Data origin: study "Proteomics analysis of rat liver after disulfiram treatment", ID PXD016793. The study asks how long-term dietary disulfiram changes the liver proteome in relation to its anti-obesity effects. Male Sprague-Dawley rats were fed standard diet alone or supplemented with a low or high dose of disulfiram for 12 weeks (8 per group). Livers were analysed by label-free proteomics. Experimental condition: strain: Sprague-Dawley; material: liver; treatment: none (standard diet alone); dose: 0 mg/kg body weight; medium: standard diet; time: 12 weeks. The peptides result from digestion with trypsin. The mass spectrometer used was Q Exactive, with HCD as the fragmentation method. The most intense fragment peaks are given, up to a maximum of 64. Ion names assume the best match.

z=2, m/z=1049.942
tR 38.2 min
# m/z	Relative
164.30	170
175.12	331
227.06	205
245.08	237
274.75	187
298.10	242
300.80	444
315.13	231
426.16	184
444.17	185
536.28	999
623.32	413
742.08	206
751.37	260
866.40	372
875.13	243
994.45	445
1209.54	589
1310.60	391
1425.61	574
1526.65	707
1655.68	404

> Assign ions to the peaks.
175.12 = y1 +R | 536.28 = y4 +PTY | 623.32 = y5 +S | 751.37 = y6 +Q | 866.40 = y7 +D | 994.45 = y8 +Q | 1209.54 = y10 +SQ | 1310.60 = y11 +T | 1425.61 = y12 +D | 1526.65 = y13 +T | 245.08 = b2 +ED | 444.17 = b4 +AQ | 227.06 = b2-18 | 298.10 = b3-18 | 426.16 = b4-18 | 315.13 = internal DAQ

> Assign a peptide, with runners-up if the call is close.
EDAQETDTSQQDQSPTYR
Confidence in the match: 0.99

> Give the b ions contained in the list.
b2 and b4.

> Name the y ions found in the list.
y1, y4, y5, y6, y7, y8, y10, y11, y12 and y13.

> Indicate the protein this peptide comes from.
Alpha-1-antiproteinase (Serpina1, P17475), residues 25 to 42; the same sequence is also encoded elsewhere (other genes: 1).